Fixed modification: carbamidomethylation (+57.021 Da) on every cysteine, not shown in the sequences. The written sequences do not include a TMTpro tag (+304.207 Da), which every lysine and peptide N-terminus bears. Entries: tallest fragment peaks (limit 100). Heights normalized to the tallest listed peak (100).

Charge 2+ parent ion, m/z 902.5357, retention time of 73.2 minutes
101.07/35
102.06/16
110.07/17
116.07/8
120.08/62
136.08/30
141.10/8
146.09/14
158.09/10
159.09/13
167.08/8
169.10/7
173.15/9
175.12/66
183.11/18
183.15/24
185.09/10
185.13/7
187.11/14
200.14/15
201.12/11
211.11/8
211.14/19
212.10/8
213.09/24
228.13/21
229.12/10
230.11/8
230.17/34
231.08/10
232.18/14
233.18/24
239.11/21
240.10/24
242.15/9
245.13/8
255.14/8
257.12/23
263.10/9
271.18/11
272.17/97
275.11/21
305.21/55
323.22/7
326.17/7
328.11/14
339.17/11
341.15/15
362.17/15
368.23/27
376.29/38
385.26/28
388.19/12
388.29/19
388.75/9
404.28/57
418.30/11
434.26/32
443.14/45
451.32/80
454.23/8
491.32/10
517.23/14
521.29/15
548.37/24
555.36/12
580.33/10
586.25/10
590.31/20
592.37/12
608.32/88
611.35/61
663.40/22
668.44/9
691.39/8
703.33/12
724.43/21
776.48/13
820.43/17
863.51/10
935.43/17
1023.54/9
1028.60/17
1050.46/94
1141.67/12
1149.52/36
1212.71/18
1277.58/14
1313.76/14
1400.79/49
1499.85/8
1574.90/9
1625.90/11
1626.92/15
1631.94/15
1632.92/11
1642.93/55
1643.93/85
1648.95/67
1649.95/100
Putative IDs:
1) VSTALSCLLGLPLR (very high)
Chemical formula: C74[13C]7H143N19[15N]2O22S | Mass error: -2.5 ppm | Bond coverage: 11 of 13 | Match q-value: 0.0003 | Species: Homo sapiens | Neutral mass: 1803.057 Da | Residues the ladder does not order: G10-L11, P12-L13
Annotation:
y1 175.12
y3 385.26
y5 555.36
y6 668.44
y9 1028.60
y10 1141.67
y11 1212.71
y12 1313.76
y13 1400.79
b1 404.28
b2 491.32
b3 592.37
b4 663.40
b5 776.48
b6 863.51
b7 1023.54
y1-NH3 158.09
y2-NH3 271.18
y3-NH3 368.23
a1 376.29
whole tag 305.21

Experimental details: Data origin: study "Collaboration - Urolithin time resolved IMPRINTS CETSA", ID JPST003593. The sample is from Homo sapiens. Experimental condition: strain: HEK293; material: cells; fraction: 8. Cleaved with trypsin. How were the spectra acquired? On Q Exactive, using HCD.